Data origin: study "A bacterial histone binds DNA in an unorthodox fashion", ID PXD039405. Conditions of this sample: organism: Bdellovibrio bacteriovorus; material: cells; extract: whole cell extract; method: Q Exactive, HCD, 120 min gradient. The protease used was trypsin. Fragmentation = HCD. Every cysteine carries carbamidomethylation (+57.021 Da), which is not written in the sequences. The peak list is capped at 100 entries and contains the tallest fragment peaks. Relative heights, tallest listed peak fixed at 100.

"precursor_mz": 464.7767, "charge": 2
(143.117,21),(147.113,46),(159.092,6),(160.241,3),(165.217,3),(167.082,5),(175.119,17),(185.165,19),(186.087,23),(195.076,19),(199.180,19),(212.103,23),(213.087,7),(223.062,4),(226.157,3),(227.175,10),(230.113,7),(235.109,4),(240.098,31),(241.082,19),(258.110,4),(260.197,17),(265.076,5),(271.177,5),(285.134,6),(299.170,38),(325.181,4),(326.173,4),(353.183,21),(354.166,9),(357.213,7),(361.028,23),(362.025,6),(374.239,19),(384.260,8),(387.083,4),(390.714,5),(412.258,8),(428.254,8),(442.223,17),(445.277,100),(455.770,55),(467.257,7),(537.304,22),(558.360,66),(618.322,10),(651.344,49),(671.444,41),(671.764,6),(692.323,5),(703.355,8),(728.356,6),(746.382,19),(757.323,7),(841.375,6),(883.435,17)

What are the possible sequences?
  QELLANIK: 99%

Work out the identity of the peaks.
[(445.277, "y4"), (558.360, "y5"), (455.770, "prec-H2O++"), (651.344, "b6-H2O"), (147.113, "y1"), (671.444, "y6"), (299.170, "internal LAN"), (240.098, "b2-H2O"), (186.087, "internal AN"), (537.304, "b5-H2O"), (353.183, "b3-H2O"), (374.239, "y3"), (241.082, "b2-NH3"), (199.180, "internal LL-CO"), (260.197, "y2"), (227.175, "internal LL"), (354.166, "b3-NH3"), (412.258, "internal LLAN"), (428.254, "y4-NH3"), (230.113, "a2"), (357.213, "y3-NH3"), (258.110, "b2")]

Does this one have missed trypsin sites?
Missed cleavages: none.

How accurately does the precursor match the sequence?
Error in ppm: -0.1 (calculated m/z 464.7767).